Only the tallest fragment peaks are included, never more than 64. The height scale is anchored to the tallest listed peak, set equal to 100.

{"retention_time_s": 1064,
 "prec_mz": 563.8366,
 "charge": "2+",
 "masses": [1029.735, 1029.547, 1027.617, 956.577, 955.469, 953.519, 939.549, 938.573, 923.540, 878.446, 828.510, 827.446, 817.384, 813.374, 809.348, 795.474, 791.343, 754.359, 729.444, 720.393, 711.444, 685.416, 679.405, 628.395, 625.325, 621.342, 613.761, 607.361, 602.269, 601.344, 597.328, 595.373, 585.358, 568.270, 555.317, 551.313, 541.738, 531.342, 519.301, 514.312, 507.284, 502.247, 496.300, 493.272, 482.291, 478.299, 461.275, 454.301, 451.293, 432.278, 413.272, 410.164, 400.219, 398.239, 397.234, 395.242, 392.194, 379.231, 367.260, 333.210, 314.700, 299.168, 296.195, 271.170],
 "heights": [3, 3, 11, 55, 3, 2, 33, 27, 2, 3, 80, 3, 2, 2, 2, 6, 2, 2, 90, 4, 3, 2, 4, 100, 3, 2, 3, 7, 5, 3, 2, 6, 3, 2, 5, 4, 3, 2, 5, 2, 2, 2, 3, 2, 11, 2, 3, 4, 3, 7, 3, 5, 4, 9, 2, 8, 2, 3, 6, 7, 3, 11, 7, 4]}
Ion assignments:
333.210	y3 +VSK
432.278	y4 +V
531.342	y5 +V
628.395	y6 +P
314.700	y6(2+)
729.444	y7 +T
828.510	y8 +V
956.577	y9 +Q
1027.617	y10 +A
514.312	y10(2+)
299.168	b3 +VAQ
398.239	b4 +V
711.444	y7-H2O
938.573	y9-H2O
939.549	y9-NH3
271.170	a3
555.317	parent-NH3(2+)
296.195	internal-PVV
482.291	internal-PVVVS
Peptide call: VAQVTPVVVSK
Confidence in the match: high
Other contenders: none
Theoretical neutral mass: 1125.6758 Da | Precursor error: -15.2 ppm | Bond coverage: 8 of 10 | Source protein: NCT transcriptional regulatory complex subunit A (PDIGIT_LOCUS10185, A0A9W4UL90) | Organism: Periconia digitata | Stretches of unproven order: V9-K11

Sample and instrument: Taxonomy: Periconia digitata. The sample: strain: Y3 (CNCM I-4278); material: mycelium. Enzymatic digestion was performed using trypsin. Instrument for these spectra: timsTOF Pro.